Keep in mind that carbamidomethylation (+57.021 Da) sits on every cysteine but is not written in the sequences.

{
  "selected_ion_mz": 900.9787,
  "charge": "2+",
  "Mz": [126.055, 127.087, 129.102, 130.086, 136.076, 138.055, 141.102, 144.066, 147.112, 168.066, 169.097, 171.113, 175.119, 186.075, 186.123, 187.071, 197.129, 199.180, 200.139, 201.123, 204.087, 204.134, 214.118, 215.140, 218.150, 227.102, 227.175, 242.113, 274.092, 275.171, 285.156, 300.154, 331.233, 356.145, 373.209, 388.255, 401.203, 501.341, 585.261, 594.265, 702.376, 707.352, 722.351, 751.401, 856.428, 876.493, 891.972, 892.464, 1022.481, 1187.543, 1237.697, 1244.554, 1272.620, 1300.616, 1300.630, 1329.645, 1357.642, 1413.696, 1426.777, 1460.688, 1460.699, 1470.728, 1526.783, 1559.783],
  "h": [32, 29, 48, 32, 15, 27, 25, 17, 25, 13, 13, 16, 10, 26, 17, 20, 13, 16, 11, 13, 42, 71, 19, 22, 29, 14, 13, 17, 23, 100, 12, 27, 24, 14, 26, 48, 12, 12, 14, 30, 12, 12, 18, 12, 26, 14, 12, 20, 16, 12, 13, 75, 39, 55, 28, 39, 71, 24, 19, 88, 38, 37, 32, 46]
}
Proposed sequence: no reliable match
Observed mass: 1799.943 Da

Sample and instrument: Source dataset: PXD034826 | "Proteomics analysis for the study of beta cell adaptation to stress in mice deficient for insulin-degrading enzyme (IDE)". The sample originates from Mus musculus. Conditions of this sample: strain: NOD; material: pancreatic islets. Digest: trypsin. Recorded on timsTOF. The peak lists were processed by MaxQuant, which moves fragments of known charge to their 1+ m/z.